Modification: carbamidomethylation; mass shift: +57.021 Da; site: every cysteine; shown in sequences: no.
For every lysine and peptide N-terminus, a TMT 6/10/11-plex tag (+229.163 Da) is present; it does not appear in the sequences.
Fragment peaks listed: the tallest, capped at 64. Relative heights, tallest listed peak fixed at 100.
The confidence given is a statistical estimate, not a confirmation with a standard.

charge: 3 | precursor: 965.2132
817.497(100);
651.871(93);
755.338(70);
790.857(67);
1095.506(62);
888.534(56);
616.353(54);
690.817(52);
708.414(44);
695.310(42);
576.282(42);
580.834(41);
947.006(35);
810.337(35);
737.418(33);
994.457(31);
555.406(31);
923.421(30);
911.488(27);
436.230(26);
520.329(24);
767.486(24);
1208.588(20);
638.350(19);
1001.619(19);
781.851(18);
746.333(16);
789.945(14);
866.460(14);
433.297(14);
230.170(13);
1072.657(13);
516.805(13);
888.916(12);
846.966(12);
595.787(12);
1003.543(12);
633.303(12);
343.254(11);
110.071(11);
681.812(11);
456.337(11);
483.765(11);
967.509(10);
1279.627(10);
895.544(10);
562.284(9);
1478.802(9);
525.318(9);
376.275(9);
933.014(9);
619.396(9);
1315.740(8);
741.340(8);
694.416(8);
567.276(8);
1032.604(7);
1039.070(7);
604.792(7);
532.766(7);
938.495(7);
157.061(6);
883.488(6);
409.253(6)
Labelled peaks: y1 (376.28); y2 (433.30); y3 (520.33); y4 (619.40); y6 (817.50); y6++ (409.25); y7 (888.53); y8 (1001.62); y9 (1072.66); y11 (1315.74); y12 (1478.80); b1 (343.25); b2 (456.34); b3 (555.41); b5 (767.49); b6 (895.54); b7 (1032.60); b7++ (516.81); b8++ (580.83); b9++ (616.35); b10++ (651.87); b11++ (708.41); b12++ (789.95); b13++ (846.97); b14++ (911.49); b15++ (947.01); b16++ (1003.54); b17++ (1039.07); b15-NH3++ (938.50); imm H (110.07); whole tag (230.17)
Proposed peptide: ILVPDQHQAAIYNEAIAPTVSGK
Confidence: 99%
Molecular formula: C125[13C]8H215N31[15N]2O38; Monoisotopic mass: 2892.6115 Da; Explained intensity: 50%; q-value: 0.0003; Protein: Ketol-acid reductoisomerase (NADP(+)) (ilvC, A0A6P1ZGI2); Taxon: Oceanidesulfovibrio marinus; Observed mass: 2892.618 Da; Order not shown by the fragments: P4-D5, P18-T19

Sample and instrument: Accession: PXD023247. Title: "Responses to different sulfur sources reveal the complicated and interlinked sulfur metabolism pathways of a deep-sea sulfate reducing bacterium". The biological material was derived from Oceanidesulfovibrio marinus. Sample details: run type: fraction series; strain: CS1; material: cells. The peptides come from proteins digested with trypsin. Setup: Q Exactive Plus, HCD.